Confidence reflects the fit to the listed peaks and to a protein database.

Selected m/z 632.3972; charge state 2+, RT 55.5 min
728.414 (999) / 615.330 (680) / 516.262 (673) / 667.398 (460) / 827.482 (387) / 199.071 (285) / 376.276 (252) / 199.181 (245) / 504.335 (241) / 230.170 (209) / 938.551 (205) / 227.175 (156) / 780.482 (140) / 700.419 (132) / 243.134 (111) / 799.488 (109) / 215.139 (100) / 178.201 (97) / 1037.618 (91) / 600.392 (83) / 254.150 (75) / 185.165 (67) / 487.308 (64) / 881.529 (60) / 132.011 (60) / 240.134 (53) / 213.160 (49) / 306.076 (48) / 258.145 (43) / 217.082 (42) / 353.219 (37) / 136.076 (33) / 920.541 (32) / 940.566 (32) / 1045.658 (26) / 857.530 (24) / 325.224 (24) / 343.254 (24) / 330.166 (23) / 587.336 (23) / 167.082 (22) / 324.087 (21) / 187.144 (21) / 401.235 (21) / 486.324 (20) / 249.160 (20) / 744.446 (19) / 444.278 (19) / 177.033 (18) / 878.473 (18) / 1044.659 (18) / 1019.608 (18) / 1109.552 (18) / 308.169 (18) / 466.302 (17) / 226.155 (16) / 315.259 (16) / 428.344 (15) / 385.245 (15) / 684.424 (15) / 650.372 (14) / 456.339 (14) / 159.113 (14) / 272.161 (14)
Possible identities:
  LLVGTLYQK[TMT6plex] | confident
Chemical formula: C57[13C]4H103N12[15N]O15; Monoisotopic mass: 1262.7801 Da; Error: -0.2 ppm; Bond coverage: 7 of 8; Organism: Mus musculus
Fragment assignments: imm. Y = 136.076; a2 = 199.181; b2 = 227.175; intact tag = 230.170; int. VGT-18 = 240.134; int. GTL-18 = 254.150; int. VGT = 258.145; int. GTL = 272.161; y1 = 376.276; b5-18 = 466.302; y2-18 = 486.324; y2-17 = 487.308; y2 = 504.335; y3-17 = 650.372; y3 = 667.398; y4 = 780.482; y5 = 881.529; y6-18 = 920.541; y6 = 938.551; y7-18 = 1019.608; y7 = 1037.618

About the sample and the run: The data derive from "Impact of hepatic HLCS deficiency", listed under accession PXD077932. Taxon: Mus musculus. Experimental condition: run type: fraction series; material: liver; genotype: Hlcs floxed; time: 24 h fasted; tmt mix: eGFP-injected control and iCre-injected Hlcs liver knockout; fraction: 11. Enzyme: trypsin. Mass spectrometer: Orbitrap Fusion Lumos. Fragmentation method: HCD.